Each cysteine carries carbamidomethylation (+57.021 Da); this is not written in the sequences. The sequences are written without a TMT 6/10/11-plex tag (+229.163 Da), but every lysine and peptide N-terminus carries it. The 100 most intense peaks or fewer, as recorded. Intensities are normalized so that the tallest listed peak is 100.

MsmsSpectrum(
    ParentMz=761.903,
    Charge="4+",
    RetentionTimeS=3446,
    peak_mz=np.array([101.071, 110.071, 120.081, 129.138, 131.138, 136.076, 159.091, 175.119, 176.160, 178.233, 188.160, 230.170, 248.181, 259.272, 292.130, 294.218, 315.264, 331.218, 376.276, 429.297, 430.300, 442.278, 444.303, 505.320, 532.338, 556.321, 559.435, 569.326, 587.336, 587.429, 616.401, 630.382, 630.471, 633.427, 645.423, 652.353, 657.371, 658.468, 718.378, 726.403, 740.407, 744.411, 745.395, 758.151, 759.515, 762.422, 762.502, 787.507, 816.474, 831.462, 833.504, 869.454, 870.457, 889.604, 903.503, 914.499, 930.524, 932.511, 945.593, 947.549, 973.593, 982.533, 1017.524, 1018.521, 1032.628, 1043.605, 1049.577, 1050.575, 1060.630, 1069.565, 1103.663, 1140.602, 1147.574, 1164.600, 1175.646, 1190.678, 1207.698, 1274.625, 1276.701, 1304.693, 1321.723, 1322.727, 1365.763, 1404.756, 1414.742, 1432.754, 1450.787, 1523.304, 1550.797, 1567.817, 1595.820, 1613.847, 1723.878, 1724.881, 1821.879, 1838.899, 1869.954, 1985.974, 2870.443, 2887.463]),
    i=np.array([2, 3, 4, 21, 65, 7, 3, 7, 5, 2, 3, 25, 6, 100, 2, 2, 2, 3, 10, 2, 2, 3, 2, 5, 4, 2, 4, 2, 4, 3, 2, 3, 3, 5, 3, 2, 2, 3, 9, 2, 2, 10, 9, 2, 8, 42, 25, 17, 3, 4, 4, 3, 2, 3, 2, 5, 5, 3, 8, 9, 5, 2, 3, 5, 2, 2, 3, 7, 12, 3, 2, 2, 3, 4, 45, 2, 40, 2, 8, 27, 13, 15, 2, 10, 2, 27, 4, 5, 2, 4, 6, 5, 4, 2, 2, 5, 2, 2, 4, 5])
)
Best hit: KAEWSDEQYQNFINAETKR
Match confidence: 0.99
Matched intensity: 55% | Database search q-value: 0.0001 | From protein: 5-methyltetrahydropteroyltriglutamate--homocysteine methyltransferase (metE, P80877) | Taxon: Bacillus subtilis | Observed mass: 3043.583 Da | Order not fixed by the main ion series: F12-I13, A15-E16, T17-K18
Matched peaks: {"101.071": "immonium Q", "120.081": "immonium F", "129.138": "reporter", "131.138": "reporter", "136.076": "immonium Y", "159.091": "immonium W", "175.119": "y1", "230.170": "tag ion", "292.130": "int. QY", "294.218": "b1^2+", "559.435": "a1", "587.429": "b1", "616.401": "y3-NH3", "630.471": "a2", "633.427": "y3", "658.468": "b2", "759.515": "a3", "787.507": "b3", "816.474": "y5-NH3", "833.504": "y5", "930.524": "y6-NH3", "945.593": "a4", "947.549": "y6", "973.593": "b4", "1032.628": "a5", "1043.605": "b5-NH3", "1060.630": "b5", "1175.646": "b6", "1190.678": "y8-NH3", "1207.698": "y8", "1276.701": "a7", "1304.693": "b7", "1321.723": "y9", "1322.727": "y9 isotope", "1404.756": "a8", "1414.742": "b8-H2O", "1432.754": "b8", "1567.817": "a9", "1595.820": "b9", "1723.878": "b10", "1724.881": "b10 isotope", "1869.954": "y13"}

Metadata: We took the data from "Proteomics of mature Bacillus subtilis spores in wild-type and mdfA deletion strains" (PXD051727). The analysed material came from Bacillus subtilis PY79. The sample: strain: PY79; material: mature spores; extract: high pH reversed-phase peptide fraction; fraction: 4. The protease used was trypsin. The measurements were made on Orbitrap Fusion.